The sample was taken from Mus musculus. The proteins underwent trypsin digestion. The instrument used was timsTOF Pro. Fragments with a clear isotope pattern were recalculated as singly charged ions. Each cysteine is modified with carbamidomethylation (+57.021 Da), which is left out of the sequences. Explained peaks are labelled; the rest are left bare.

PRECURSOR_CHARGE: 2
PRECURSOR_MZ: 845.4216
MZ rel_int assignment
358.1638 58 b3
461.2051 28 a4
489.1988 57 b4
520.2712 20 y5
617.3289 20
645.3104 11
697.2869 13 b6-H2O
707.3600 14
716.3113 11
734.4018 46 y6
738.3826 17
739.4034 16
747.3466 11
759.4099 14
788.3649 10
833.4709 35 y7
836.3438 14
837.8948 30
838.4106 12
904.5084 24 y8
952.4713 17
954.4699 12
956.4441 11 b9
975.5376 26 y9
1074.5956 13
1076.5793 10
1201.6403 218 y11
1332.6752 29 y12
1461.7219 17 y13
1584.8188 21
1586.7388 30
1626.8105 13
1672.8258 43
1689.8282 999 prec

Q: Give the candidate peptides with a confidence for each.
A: {"IDEMPEAAVK[hydroxyisobutyryl]STANK": "strong"}